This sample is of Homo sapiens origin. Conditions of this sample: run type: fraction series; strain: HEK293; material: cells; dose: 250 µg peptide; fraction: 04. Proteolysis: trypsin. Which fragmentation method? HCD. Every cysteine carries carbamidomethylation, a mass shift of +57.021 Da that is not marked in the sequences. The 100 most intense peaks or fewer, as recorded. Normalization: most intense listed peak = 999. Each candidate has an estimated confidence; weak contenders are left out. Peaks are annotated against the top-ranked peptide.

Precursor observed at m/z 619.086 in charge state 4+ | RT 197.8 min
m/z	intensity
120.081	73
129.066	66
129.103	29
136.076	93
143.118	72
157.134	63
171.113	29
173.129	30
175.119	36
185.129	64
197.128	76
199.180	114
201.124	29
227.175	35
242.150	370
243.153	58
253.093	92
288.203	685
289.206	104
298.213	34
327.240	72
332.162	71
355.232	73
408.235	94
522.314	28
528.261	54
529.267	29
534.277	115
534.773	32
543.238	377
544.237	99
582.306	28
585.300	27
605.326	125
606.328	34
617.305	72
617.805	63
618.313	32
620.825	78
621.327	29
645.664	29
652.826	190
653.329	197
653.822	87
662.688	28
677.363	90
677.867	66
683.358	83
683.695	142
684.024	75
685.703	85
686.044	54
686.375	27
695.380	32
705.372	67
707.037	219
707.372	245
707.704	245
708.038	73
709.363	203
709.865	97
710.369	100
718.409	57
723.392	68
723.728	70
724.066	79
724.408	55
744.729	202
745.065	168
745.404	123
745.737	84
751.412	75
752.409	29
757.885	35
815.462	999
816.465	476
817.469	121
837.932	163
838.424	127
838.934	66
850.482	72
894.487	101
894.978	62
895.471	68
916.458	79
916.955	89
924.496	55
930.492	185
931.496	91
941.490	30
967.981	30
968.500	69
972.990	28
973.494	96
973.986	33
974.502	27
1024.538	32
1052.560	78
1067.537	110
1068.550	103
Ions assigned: [(129.066, "b2"), (143.118, "int GL-CO"), (157.134, "int LA-CO"), (171.113, "int GL"), (175.119, "y1"), (185.129, "int LA"), (199.180, "int LL-CO"), (227.175, "int LL"), (242.150, "b3"), (243.153, "b3 iso1"), (253.093, "int HD"), (288.203, "y2"), (289.206, "y2 iso1"), (298.213, "int LLA"), (327.240, "a4"), (332.162, "int ALM[+15.9949]"), (355.232, "b4"), (408.235, "y7++"), (534.277, "y9++"), (605.326, "y5"), (606.328, "y5 iso1"), (645.664, "y16+++"), (683.358, "y17+++"), (683.695, "y17+++ iso1"), (684.024, "y17+++ iso2"), (695.380, "b13-NH3++"), (705.372, "y12++"), (707.037, "y18+++"), (707.372, "y18+++ iso1"), (707.704, "y18+++ iso2"), (708.038, "y18+++ iso3"), (718.409, "y6"), (744.729, "y19+++"), (745.065, "y19+++ iso1"), (745.404, "y19+++ iso2"), (745.737, "y19+++ iso3"), (815.462, "y7"), (816.465, "y7 iso1"), (817.469, "y7 iso2"), (837.932, "y14++"), (930.492, "y8"), (931.496, "y8 iso1"), (1024.538, "y17++")]
Match: AGLLALM[+15.9949]LHQTIQHDPLTTDLR (very high)
Modifications: oxidation on M7
Chemical formula: C108H181N31O33S
Monoisotopic mass: 2472.3159 Da
Explained intensity: 60%
Backbone bonds with an ion: 14 of 21
Protein match: CXXC-type zinc finger protein 1 (CXXC1, Q9P0U4)
Measured neutral mass: 2472.315 Da